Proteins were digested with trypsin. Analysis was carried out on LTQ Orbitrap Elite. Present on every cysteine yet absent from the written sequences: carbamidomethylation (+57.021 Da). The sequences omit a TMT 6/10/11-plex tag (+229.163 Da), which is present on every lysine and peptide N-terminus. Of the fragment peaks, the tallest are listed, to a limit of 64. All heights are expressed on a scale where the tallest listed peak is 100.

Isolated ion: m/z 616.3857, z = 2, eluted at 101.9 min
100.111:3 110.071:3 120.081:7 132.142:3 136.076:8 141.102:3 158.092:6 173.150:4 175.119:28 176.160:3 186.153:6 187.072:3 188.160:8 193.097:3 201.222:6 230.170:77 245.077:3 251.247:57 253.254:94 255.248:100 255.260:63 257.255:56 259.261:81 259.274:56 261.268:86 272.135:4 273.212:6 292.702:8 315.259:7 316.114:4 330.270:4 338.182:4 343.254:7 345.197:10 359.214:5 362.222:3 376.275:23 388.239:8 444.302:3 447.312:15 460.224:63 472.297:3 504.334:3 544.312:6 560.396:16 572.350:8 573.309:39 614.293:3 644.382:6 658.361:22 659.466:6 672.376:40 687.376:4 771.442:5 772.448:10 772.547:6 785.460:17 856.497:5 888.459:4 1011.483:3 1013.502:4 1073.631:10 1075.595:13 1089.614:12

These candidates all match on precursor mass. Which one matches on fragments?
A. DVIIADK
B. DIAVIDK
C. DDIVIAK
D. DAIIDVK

DDIVIAK, choice C.

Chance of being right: 99%
Annotated peaks:
376.275  y1 +K
447.312  y2 +A
560.396  y3 +I
659.466  y4 +V
772.547  y5 +I
345.197  b1 +D
460.224  b2 +D
573.309  b3 +I
672.376  b4 +V
785.460  b5 +I
856.497  b6 +A
644.382  a4
230.170  cleaved tag